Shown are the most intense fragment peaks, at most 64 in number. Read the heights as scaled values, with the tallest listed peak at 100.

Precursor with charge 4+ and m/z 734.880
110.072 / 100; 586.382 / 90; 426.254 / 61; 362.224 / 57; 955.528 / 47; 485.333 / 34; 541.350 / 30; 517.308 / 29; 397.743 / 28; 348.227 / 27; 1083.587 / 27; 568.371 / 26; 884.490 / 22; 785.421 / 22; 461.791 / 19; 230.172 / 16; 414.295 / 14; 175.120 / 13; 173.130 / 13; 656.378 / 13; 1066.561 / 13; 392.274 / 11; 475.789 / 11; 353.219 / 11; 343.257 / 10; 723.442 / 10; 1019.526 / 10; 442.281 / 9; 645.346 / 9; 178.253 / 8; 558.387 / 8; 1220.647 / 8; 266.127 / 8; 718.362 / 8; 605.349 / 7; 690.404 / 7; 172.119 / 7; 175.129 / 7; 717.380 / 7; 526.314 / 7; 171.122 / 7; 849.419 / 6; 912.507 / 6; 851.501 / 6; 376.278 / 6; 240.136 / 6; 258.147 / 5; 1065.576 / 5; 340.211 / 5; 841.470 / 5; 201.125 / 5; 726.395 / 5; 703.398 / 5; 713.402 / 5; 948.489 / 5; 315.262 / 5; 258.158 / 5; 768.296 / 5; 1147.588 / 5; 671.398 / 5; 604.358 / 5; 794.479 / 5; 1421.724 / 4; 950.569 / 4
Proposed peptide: [+229.1629]-IAATHAGVTVGEDGGSHQAVEDVAIM[+15.9949]R
Estimated probability: 99%
Lower-ranked matches: -
Formula: C120[13C]4H203N36[15N]O43S
Matched intensity: 82%
Bond coverage: 17 of 26
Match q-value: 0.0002
From protein: Transketolase central region (Dhaf_4744, B8FYY7)
Organism: Desulfitobacterium hafniense
Stretches of unproven order: V10-G11, E12-D13, G14-H17, E21-D22, V23-M26
Fragment ions: 110.072 [H immonium] | 173.130 [int. VT-CO] | 175.120 [y1] | 201.125 [int. VT] | 230.172 [intact tag] | 240.136 [int. GVT-H2O] | 258.147 [int. GVT] | 258.158 [y2-CH4SO] | 266.127 [int. HQ] | 315.262 [a1] | 343.257 [b1] | 353.219 [b5-H2O^2] | 362.224 [b5^2] | 397.743 [b6^2] | 414.295 [b2] | 426.254 [b7^2] | 442.281 [y4-CH4SO] | 475.789 [b8^2] | 485.333 [b3] | 517.308 [b9-H2O^2] | 526.314 [b9^2] | 541.350 [y5-CH4SO] | 558.387 [a4] | 568.371 [b4-H2O] | 586.382 [b4] | 604.358 [b11^2] | 605.349 [y5] | 656.378 [y6-CH4SO] | 723.442 [b5] | 726.395 [b13^2] | 785.421 [y7-CH4SO] | 794.479 [b6] | 849.419 [y7] | 851.501 [b7] | 884.490 [y8-CH4SO] | 948.489 [y8] | 950.569 [b8] | 955.528 [y9-CH4SO] | 1019.526 [y9] | 1083.587 [y10-CH4SO] | 1147.588 [y10] | 1220.647 [y11-CH4SO] | 1421.724 [y14-CH4SO]

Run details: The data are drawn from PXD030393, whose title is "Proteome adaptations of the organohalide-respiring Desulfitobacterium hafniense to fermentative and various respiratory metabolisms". Taxonomy: Desulfitobacterium hafniense DCB-2. Desulfitobacterium hafniense strain DCB-2 was grown in six conditions (pyruvate fermentation and five respiratory combinations of electron donors: pyruvate, lactate, H2; and acceptors: fumarate, the organohalide 3-chloro-4-hydroxyphenylacetate) to identify proteins linked to each energy metabolism. Triplicate cultures (18 samples) were split over two TMT10plex sets with a pooled bridge channel, each set fractionated into 12 OFF-Gel fractions. Experimental condition: strain: DCB-2; material: cells; extract: OFF-Gel peptide fraction; fraction: 02. Proteolysis was carried out with trypsin. These are HCD spectra acquired on Orbitrap Fusion Lumos.